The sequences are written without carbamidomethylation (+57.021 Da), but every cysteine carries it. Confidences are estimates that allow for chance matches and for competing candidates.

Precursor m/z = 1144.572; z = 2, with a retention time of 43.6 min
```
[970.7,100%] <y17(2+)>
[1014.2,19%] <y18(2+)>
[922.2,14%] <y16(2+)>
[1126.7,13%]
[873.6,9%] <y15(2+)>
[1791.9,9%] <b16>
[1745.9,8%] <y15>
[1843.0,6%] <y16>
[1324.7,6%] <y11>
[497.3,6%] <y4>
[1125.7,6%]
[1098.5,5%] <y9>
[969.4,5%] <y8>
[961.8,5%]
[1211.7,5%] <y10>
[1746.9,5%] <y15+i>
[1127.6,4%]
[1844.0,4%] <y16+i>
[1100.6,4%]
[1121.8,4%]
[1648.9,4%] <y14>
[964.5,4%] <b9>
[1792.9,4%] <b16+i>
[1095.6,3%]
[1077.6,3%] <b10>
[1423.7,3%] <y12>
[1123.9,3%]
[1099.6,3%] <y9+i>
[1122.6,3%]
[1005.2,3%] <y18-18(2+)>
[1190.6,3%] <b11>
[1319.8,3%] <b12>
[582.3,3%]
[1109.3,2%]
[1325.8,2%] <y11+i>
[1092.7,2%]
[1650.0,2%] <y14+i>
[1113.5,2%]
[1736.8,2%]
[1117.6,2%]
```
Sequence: TCSPPPPQVLLENQTEPQPR
Assignment confidence: confident
Lower-ranked matches: none
Molecular formula: C98H158N28O33S
Backbone bonds with an ion: 11 of 19
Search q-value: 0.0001
Neutral mass: 2287.129 Da

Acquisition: Material from Chlamydomonas reinhardtii was analysed. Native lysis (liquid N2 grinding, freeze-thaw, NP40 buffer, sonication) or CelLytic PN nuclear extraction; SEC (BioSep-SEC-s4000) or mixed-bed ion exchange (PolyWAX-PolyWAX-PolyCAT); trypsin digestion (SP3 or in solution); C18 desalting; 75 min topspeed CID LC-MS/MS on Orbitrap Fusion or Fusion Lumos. Sample details: run type: fraction series; material: whole cells; fraction: 50. Proteolysis was carried out with trypsin. The method of fragmentation was CID. The fragment scans are low resolution (about ±0.5 m/z).